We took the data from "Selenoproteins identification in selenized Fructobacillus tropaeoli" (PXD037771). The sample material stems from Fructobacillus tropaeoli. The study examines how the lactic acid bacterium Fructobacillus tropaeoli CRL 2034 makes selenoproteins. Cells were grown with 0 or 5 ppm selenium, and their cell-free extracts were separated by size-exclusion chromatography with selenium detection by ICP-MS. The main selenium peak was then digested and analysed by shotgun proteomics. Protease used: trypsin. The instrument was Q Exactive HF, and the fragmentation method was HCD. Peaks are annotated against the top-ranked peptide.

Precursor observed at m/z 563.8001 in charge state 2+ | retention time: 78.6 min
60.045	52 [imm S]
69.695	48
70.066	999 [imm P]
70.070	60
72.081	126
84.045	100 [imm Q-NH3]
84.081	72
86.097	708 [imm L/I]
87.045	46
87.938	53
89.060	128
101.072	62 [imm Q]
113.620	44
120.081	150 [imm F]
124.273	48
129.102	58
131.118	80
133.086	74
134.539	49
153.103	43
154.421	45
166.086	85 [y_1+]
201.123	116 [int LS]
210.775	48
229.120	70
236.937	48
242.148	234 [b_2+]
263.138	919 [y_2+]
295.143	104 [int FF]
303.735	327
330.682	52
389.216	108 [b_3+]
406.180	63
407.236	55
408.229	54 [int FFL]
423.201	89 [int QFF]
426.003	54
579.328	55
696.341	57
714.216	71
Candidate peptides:
  IQFFLSQPF	95%
Calculated monoisotopic mass: 1125.5859 Da
Explained intensity: 67%
Bonds covered: 4 of 8
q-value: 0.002
From protein: ATP synthase subunit beta (atpD, A0A3F3H0Q5)
Protein positions: 401-409
Cleavage: one end was not made by the enzyme
Order not fixed by the main ion series: I1-Q2, F4-Q7